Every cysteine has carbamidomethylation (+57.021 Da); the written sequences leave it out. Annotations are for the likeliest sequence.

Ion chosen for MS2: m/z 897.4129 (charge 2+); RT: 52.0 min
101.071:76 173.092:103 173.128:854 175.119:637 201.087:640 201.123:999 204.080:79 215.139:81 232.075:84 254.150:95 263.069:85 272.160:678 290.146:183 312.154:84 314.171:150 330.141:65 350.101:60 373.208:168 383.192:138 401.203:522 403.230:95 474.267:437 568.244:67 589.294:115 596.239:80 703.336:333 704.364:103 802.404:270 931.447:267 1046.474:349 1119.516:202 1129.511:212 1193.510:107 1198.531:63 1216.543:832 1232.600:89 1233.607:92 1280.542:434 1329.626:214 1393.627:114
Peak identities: [(173.092, "internal AE-CO"), (173.128, "a_2"), (175.119, "y_1"), (201.087, "internal AE"), (201.123, "b_2"), (254.150, "b_3-H2O"), (263.069, "internal M[+15.9949]D"), (272.160, "b_3"), (290.146, "y_2"), (314.171, "internal LAE"), (350.101, "internal SM[+15.9949]D"), (373.208, "a_4"), (383.192, "b_4-H2O"), (401.203, "b_4"), (403.230, "y_3"), (474.267, "y_4"), (589.294, "y_5"), (703.336, "y_6"), (802.404, "y_7"), (931.447, "y_8"), (1046.474, "y_9"), (1129.511, "y_10-CH4SO"), (1193.510, "y_10"), (1216.543, "y_11-CH4SO"), (1280.542, "y_11"), (1329.626, "y_12-CH4SO"), (1393.627, "y_12")]
Possible identities:
1. SLAEISM[+15.9949]DEVNDAIDR - 99%
Mods: oxidation on M7; Formula: C72H120N20O31S; Calculated monoisotopic mass: 1792.8149 Da; Precursor error: -2.0 ppm; Explained intensity: 89%; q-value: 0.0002; Species: Synechococcus elongatus; Precursor neutral mass: 1792.811 Da; Order not shown by the fragments: S1-L2

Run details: Taxonomy: Synechococcus elongatus PCC 7942 = FACHB-805. The sample: strain: PCC 7942; material: isolated thylakoid membranes; genotype: wild type; medium: BG11; treatment: growth light (40 µmol photons m-2 s-1); time: 14 days. The proteins were cleaved with trypsin. The measurements were made on Q Exactive.